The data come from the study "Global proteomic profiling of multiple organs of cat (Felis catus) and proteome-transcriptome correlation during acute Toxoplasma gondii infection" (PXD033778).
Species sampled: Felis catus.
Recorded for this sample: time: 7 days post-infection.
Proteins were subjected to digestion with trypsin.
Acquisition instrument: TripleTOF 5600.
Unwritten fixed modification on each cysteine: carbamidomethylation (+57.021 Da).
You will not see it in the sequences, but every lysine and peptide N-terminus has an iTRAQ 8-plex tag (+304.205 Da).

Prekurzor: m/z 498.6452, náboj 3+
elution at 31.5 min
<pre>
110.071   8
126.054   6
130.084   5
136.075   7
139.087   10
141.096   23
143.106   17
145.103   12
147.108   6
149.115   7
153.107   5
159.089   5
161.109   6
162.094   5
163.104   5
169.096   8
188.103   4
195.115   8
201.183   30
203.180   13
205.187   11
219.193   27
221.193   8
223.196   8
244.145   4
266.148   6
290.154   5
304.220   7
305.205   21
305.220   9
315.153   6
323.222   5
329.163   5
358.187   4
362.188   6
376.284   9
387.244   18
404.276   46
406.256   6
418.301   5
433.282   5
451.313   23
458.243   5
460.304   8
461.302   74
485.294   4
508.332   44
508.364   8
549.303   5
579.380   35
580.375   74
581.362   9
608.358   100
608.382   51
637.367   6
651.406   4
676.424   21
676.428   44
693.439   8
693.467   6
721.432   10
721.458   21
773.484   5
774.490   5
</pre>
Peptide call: VGFLPPAGK, probability 0.99
Chemical formula: C57[13C]14H116N16[15N]2O16
Precursor mass error: -6.0 ppm
Matched intensity: 47%
Bonds covered: 8 of 8
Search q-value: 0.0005
Residues whose order the peaks leave open: none
Assigned peaks:
169.096  int. PA
266.148  int. PPA
376.284  a(1)
387.244  y(5)^2
404.276  b(1)
451.313  y(1)
461.302  b(2)
508.332  y(2)
579.380  y(3)
580.375  a(3)
608.382  b(3)
676.428  y(4)
721.458  b(4)
773.484  y(5)
774.490  y(5) iso1